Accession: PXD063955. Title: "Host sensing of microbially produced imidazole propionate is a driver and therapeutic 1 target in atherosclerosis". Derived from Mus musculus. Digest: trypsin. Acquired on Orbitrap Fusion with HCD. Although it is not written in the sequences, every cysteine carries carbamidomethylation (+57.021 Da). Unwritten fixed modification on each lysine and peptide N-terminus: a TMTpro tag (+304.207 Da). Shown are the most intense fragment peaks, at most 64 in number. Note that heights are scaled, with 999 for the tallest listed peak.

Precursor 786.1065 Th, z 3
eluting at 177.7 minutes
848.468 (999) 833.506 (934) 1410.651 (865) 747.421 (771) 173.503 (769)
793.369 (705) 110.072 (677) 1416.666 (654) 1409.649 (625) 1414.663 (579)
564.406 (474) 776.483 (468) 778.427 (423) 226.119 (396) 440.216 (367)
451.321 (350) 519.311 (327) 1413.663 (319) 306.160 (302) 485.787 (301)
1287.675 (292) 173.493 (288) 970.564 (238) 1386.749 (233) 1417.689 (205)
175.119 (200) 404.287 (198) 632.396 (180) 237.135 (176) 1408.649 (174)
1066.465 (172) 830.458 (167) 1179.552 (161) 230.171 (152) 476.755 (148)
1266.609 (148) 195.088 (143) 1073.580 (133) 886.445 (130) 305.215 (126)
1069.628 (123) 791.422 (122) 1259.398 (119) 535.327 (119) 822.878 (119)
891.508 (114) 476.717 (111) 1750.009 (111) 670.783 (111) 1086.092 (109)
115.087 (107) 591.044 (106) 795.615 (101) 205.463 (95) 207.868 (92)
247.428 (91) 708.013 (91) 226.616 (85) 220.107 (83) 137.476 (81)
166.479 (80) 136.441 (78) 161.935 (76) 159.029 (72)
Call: VDIDTPQVDVHGPDLK, 0.99
Mass error: +1.9 ppm
Bond coverage: 12 of 15
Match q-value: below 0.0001
Protein: AHNAK nucleoprotein (Ahnak, E9Q616)
Species: Mus musculus
Measured neutral mass: 2355.298 Da
Order not fixed by the main ion series: P6-Q7, V8-D9, P13-D14
Fragment matches:
b(5)	848.468
y(5)	833.506
b(4)	747.421
H immonium	110.072
y(2)	564.406
y(4)	776.483
int. PQ	226.119
int. PQVD	440.216
y(1)	451.321
b(2)	519.311
y(6)(2+)	485.787
b(9)	1287.675
y(6)	970.564
b(10)	1386.749
b(1)	404.287
b(3)	632.396
int. VH	237.135
b(5)-H2O	830.458
int. HG	195.088
b(7)	1073.580
whole tag	305.215
y(7)	1069.628
y(7)(2+)	535.327
Further peaks fit a co-eluting peptide: SLGTDLMNEMR (2+), giving y(1) 175.119, y(2) 306.160, b(5) 778.427, y(6) 793.369, b(6) 891.508, y(9) 1066.465, y(10) 1179.552